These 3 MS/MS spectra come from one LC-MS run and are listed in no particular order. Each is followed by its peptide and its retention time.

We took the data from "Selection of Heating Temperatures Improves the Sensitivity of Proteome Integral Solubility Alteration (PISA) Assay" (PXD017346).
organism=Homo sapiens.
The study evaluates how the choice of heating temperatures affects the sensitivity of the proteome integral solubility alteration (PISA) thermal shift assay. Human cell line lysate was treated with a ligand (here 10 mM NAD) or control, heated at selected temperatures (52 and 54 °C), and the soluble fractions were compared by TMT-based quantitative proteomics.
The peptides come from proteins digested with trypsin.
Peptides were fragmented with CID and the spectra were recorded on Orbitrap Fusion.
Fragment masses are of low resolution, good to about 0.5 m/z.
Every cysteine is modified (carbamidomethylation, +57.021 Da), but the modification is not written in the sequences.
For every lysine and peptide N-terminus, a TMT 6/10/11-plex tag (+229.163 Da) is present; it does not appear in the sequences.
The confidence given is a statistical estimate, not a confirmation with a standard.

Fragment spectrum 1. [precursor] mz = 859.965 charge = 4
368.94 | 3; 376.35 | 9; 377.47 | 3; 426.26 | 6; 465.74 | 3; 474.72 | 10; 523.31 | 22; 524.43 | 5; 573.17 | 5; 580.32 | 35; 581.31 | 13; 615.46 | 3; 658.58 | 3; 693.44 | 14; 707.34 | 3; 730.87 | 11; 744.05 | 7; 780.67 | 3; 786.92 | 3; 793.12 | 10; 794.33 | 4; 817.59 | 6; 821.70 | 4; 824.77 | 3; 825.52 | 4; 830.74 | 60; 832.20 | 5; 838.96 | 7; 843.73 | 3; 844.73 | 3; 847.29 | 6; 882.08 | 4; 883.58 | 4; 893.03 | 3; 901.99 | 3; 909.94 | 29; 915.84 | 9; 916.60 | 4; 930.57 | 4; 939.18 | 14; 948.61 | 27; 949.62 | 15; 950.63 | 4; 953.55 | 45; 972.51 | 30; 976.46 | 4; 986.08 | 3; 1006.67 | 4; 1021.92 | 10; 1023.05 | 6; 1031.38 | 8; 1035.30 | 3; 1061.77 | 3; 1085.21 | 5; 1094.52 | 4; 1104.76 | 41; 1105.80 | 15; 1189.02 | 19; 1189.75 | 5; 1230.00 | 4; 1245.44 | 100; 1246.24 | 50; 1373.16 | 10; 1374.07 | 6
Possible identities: {"LRNECLEAGTLFQDPSFPAIPSALGFK": "confident"}
Fragment annotation:
y1	376.35
y1 iso1	377.47
y6++	426.26
y7++	474.72
y2	523.31
y2 iso1	524.43
y3	580.32
y3 iso1	581.31
y10++	615.46
y4	693.44
b11++	744.05
b12++	817.59
b14++	939.18
y7	948.61
y7 iso1	949.62
b16-H2O++	1021.92
y8	1061.77
b17++	1104.76
b19++	1189.02
b20++	1245.44
b23++	1373.16
Recorded at 66.6 min

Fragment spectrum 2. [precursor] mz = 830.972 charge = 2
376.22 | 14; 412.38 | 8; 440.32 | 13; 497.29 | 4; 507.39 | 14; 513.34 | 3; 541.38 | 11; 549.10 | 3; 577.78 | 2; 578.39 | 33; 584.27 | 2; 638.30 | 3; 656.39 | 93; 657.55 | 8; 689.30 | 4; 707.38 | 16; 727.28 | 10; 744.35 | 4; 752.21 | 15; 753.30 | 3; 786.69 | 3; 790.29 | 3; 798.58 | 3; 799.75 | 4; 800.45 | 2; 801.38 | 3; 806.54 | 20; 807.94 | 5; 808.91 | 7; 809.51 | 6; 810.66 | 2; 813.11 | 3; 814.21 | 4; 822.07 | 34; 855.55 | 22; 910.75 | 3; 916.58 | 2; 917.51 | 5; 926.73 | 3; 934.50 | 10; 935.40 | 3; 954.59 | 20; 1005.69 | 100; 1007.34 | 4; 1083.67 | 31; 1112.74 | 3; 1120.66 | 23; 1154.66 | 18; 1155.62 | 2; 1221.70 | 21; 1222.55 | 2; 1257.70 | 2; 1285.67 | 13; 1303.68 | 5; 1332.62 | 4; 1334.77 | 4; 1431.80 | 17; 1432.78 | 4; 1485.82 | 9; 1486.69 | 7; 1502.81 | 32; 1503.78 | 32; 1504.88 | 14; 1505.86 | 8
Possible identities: {"PLTDAQVEAMK": "confident"}
Fragment annotation:
y1	376.22
a2	412.38
b2	440.32
y2	507.39
a3	513.34
b3	541.38
y3	578.39
b4	656.39
b4 iso1	657.55
y4	707.38
y5	806.54
precursor-H2O++	822.07
b6	855.55
y6-H2O	916.58
y6-NH3	917.51
y6	934.50
y6 iso1	935.40
b7	954.59
y7	1005.69
b8	1083.67
y8	1120.66
b9	1154.66
b9 iso1	1155.62
y9	1221.70
y9 iso1	1222.55
a10	1257.70
b10	1285.67
y10	1334.77
Recorded at 20.9 min

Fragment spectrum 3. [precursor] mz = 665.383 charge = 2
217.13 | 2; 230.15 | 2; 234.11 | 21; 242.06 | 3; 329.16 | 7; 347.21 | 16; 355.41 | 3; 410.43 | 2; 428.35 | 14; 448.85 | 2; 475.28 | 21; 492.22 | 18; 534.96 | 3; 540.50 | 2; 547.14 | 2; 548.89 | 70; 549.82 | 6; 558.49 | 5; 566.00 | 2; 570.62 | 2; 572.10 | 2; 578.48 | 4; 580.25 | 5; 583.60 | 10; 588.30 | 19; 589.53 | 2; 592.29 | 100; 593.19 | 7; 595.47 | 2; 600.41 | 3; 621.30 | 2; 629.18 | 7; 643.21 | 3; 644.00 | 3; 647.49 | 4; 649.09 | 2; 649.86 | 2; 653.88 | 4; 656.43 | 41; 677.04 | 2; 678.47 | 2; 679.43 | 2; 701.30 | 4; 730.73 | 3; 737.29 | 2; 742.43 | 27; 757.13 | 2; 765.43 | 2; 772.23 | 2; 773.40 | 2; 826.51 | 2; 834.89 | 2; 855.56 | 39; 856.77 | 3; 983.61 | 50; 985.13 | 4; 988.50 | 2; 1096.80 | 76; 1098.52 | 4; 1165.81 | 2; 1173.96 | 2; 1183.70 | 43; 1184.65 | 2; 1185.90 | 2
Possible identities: {"AQEALLQLSQ": "confident"}
Fragment annotation:
y2	234.11
y3-H2O	329.16
y3	347.21
y4	475.28
y5	588.30
precursor-H2O++	656.43
b5	742.43
b6	855.56
b7	983.61
b8	1096.80
b9-H2O	1165.81
b9	1183.70
b9 iso1	1184.65
Recorded at 27.4 min